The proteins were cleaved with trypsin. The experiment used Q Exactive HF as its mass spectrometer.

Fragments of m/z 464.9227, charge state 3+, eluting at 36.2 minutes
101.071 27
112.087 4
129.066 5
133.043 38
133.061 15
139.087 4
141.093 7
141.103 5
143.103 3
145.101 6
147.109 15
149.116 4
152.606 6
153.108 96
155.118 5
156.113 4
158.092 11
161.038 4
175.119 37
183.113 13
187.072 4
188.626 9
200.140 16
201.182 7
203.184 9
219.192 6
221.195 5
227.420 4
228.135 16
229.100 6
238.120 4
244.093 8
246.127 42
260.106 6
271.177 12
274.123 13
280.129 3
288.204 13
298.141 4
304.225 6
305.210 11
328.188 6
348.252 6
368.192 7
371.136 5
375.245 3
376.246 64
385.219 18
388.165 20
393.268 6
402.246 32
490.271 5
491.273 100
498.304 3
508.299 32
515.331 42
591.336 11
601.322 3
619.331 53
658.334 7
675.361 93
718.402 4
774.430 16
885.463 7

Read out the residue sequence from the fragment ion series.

With m/z 464.9227 and charge 3+, the precursor has a neutral mass of 1391.746 Da.

Reading from the C-terminal end, the y series starts at water plus a proton (19.018):
y1 175.119: +156.101 = R
y2 288.204: +113.085 = L/I
y3 402.246: +114.042 = N
y4 515.331: +113.085 = L/I
y5 675.361: +160.030 = C(+57.02)
y6 774.430: +99.069 = V
Step from the final y ion to the whole peptide (MH+): 618.32 = possibly Q + W, after taking off the terminal +304.21

Beginning at a proton (1.007), read the b ions from the N-terminus:
b1 376.246: +375.239 = A with the terminal +304.21
b2 491.273: +115.027 = D
b3 619.331: +128.058 = Q
b4 718.402: +99.071 = V

The peptide in the match is [+304.2054]-ADQVC[+57.0215]INLR, at 1391.750 Da by calculation. The masses do not tell L from I, so that choice is not read from the ladders.

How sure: confident, 99%
Peak labels:
175.119	y1 +R
288.204	y2 +L
402.246	y3 +N
515.331	y4 +I
675.361	y5 +C[+57.0215]
774.430	y6 +V
376.246	b1 +[+304.2054]-A
491.273	b2 +D
619.331	b3 +Q
718.402	b4 +V
158.092	y1-NH3
271.177	y2-NH3
385.219	y3-NH3
498.304	y4-NH3
658.334	y5-NH3
885.463	y7-NH3
601.322	b3-H2O
348.252	a1
591.336	a3
200.140	int(QV-CO)
228.135	int(QV)
244.093	int(DQ)
246.127	int(C[+57.0215]I-CO)
260.106	int(VC[+57.0215])
274.123	int(C[+57.0215]I)
388.165	int(QVC[+57.0215])
101.071	imm. Q
112.087	imm. R-NH3
133.043	imm. C(cam)